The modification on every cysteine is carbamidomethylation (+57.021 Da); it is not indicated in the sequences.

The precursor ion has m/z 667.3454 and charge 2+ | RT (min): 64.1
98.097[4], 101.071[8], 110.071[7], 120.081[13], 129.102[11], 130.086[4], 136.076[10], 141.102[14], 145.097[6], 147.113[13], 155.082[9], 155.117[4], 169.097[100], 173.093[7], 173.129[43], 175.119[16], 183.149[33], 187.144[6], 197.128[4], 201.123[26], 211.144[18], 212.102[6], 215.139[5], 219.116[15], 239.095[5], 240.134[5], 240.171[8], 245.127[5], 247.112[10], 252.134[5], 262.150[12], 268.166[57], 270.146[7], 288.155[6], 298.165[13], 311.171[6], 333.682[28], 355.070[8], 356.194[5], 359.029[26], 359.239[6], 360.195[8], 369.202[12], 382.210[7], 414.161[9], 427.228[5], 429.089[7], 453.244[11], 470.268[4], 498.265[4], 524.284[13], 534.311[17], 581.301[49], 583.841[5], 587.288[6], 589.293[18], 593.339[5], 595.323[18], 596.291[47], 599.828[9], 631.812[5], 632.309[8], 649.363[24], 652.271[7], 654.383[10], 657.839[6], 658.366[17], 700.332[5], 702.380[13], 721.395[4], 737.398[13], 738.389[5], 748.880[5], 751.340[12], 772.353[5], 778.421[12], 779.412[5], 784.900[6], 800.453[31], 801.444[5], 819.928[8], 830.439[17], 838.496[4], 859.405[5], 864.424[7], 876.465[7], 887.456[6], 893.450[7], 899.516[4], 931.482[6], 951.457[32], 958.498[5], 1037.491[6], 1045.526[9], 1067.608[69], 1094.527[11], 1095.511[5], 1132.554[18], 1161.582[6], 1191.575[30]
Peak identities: 175.119 [y1+ +R] | 262.150 [y2+ +S] | 652.271 [y5+ +M(ox)QD] | 751.340 [y6+ +V] | 864.424 [y7+ +I] | 951.457 [y8+ +S] | 1161.582 [y10+ +PI] | 581.301 [y10++] | 173.093 [b2+ +AT] | 270.146 [b3+ +P] | 245.127 [y2-NH3+] | 887.456 [y8-CH4SO+] | 155.082 [b2-H2O+] | 252.134 [b3-H2O+] | 145.097 [a2+] | 101.071 [immonium Q]
Peptide: ATPISIVM(ox)QDSR
Confidence in the match: 0.90
Lower-ranked matches: none in contention
Modified residues: oxidation on M8
Chemical formula: C55H96N16O20S
Calculated mass: 1332.6708 Da
Backbone bonds with an ion: 8 of 11
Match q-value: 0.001
Protein match: Eftu-2 (WBGene00278458, A0A2A6BWD8)
Protein's organism: Pristionchus pacificus
Neutral mass: 1332.676 Da

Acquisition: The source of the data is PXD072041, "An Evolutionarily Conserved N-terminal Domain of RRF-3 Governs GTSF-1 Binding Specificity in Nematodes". Species listed for the study: Caenorhabditis briggsae and Pristionchus pacificus. Sample details: material: whole animals (gravid adults); genotype: wild type; treatment: IgG control (rabbit IgG); time: adult; extract: immunoprecipitation. The proteins were cleaved with trypsin. MS2 spectra: HCD, acquired on Q Exactive Plus.